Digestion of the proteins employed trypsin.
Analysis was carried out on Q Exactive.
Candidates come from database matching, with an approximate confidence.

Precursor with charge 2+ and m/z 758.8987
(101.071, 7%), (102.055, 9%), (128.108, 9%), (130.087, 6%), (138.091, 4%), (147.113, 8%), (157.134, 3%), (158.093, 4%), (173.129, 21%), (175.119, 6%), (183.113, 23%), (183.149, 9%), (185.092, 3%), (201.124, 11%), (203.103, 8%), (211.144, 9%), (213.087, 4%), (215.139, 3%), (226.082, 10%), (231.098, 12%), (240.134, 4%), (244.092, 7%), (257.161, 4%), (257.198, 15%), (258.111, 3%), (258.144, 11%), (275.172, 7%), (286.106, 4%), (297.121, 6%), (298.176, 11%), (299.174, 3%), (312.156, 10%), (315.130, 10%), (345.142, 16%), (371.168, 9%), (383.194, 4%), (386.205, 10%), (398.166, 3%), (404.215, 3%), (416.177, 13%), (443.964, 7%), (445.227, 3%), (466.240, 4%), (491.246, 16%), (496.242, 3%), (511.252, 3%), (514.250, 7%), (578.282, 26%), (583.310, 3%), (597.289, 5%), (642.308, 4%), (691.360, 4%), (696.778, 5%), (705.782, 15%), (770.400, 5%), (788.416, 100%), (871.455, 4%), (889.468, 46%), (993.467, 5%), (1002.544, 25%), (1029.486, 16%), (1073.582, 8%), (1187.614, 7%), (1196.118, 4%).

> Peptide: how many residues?
It has 14 residues.

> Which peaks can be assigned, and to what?
147.113 [y1], 275.172 [y2], 404.215 [y3], 491.246 [y4], 578.282 [y5], 691.360 [y6], 788.416 [y7], 889.468 [y8], 1002.544 [y9], 1073.582 [y10], 1187.614 [y11], 201.124 [b2], 130.087 [y1-NH3], 257.161 [y2-H2O], 258.144 [y2-NH3], 386.205 [y3-H2O], 770.400 [y7-H2O], 871.455 [y8-H2O], 183.113 [b2-H2O], 312.156 [b3-H2O], 173.129 [a2], 183.149 [PL-CO internal], 203.103 [TE-CO internal], 211.144 [PL internal], 213.087 [TE-H2O internal], 215.139 [LT internal], 226.082 [EN-H2O internal], 231.098 [TE internal], 244.092 [EN internal], 258.111 [EQ internal], 297.121 [ENA-H2O internal], 298.176 [PLS internal], 299.174 [NAL internal], 315.130 [ENA internal], 345.142 [TEN internal], 416.177 [TENA internal], 514.250 [PLSSE internal], 642.308 [PLSSEQ internal], 101.071 [imm Q], 102.055 [imm E]

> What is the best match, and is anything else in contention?
VTENALTPLSSEQK
Confidence in the match: high, 99%

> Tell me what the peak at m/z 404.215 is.
m/z 404.215, ion y3, the last 3 residues (EQK), charge 1+.